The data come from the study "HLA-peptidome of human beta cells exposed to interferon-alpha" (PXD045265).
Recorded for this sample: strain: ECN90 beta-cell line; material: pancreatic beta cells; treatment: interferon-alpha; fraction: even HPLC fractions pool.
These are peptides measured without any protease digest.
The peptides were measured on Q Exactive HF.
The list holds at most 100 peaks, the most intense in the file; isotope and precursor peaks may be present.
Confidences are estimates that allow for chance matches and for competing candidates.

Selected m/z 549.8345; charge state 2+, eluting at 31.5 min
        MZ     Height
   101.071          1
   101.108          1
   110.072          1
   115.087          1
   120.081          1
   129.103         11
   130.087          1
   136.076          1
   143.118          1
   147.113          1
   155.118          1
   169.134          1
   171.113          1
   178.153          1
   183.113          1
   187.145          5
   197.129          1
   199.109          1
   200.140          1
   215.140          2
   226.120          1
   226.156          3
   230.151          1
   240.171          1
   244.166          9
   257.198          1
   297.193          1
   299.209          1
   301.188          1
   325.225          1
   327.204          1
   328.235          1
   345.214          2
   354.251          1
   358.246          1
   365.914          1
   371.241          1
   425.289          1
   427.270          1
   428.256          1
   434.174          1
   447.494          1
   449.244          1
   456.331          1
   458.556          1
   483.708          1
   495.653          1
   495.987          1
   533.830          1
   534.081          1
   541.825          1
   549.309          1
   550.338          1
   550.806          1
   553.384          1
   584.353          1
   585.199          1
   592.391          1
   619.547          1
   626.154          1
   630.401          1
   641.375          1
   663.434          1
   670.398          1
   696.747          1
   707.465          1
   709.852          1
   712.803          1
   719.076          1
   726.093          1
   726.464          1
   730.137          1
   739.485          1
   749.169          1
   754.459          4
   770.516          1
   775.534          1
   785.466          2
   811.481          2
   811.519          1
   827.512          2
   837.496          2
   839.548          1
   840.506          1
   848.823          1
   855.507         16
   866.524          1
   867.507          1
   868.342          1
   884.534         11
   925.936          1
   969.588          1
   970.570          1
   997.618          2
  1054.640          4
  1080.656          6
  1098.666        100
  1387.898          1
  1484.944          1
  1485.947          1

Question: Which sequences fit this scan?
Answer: TIVNRGITPK (confidence 99%)

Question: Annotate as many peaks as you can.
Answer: 101.108 (imm(K)), 129.103 (y1-H2O), 130.087 (y1-NH3), 147.113 (y1), 187.145 (a2), 197.129 (b2-H2O), 215.140 (b2), 226.156 (y2-H2O), 244.166 (y2), 327.204 (y3-H2O), 345.214 (y3), 428.256 (b4), 584.353 (b5), 641.375 (b6), 726.464 (a7), 754.459 (b7), 785.466 (y7), 827.512 (a8), 837.496 (b8-H2O), 855.507 (b8), 866.524 (y8-H2O), 867.507 (y8-NH3), 884.534 (y8), 997.618 (y9), 1098.666 (precursor)

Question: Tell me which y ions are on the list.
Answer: y1, y2, y3, y7, y8 and y9.